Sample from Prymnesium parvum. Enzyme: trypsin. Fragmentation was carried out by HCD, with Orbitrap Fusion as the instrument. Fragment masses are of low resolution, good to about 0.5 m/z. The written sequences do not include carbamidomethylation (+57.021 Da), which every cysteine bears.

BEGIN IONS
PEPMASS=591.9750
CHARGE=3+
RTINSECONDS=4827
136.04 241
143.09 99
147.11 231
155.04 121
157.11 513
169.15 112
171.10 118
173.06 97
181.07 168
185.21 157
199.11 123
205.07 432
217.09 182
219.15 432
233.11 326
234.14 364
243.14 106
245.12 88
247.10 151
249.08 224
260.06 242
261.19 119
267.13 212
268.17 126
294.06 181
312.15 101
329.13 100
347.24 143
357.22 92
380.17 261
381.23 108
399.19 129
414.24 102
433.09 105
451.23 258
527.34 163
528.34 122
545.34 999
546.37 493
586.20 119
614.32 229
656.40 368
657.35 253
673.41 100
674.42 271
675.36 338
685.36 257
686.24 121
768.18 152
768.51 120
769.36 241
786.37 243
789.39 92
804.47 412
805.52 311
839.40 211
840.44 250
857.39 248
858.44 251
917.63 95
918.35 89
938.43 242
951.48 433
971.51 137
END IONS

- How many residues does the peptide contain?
  Residue count: 16.

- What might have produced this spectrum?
  EHLAYATALMQPTLSK (firm)

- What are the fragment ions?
  immonium Y = 136.04, y1 = 147.11, y2 = 234.14, b2-H2O = 249.08, b2 = 267.13, y3 = 347.24, b3 = 380.17, b4 = 451.23, y5-H2O = 527.34, y5 = 545.34, b5 = 614.32, y6-NH3 = 656.40, y6 = 673.41, b6 = 685.36, b6 isotope = 686.24, b7 = 786.37, y7 = 804.47, b8-H2O = 839.40, b8 = 857.39, y8 = 917.63, y9-NH3 = 971.51

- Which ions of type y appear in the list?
  y1, y2, y3, y5, y6, y7 and y8.

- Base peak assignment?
  The ion y5 accounts for m/z 545.34: the last 5 residues (PTLSK), charge 1+.